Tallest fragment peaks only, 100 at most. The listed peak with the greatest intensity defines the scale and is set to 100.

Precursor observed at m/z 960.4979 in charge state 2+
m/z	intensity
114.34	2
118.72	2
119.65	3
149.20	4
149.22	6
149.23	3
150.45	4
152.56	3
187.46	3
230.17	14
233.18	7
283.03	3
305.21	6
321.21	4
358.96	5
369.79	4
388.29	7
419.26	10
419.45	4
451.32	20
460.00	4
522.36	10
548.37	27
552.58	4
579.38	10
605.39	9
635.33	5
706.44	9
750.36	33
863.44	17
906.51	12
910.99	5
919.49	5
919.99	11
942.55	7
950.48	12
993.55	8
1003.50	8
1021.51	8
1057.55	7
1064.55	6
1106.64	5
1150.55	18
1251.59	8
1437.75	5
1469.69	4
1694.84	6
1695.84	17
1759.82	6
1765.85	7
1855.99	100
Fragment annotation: 451.32 [y1]; 522.36 [y2]; 1057.55 [y7]; 419.26 [b1]; 635.33 [b3]; 750.36 [b4]; 863.44 [b5]; 950.48 [b6]; 1021.51 [b7]; 1150.55 [b8]; 1251.59 [b9]; 1469.69 [b11]; 605.39 [y3-64]; 706.44 [y4-64]; 906.51 [y6-64]; 993.55 [y7-64]; 1106.64 [y8-64]; 1003.50 [b7-18]; 305.21 [cleaved tag]
Call: [+304.2071]-NSEDLSAETM[+15.9949]AK[+304.2071]
Confidence in the match: 0.99
Runners-up: nothing close
PTMs: a TMTpro tag on the N-terminus, oxidation on M10 and a TMTpro tag on K12 | Theoretical neutral mass: 1918.9803 Da | Error: +0.5 ppm | Matched intensity: 41% | Bonds covered: 10 of 11 | Protein match: Protein phosphatase methylesterase 1 (Ppme1, Q8BVQ5) | Precursor neutral mass: 1918.981 Da | Order not shown by the fragments: S2-E3

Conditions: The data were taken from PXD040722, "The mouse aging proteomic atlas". The origin of the sample is Mus musculus. Experimental condition: strain: C57BL/6J; genotype: wild type; mixed in run: ages 6, 15, 24 and 30 months. The proteins had been digested by trypsin. Spectra were acquired on Orbitrap Fusion Lumos.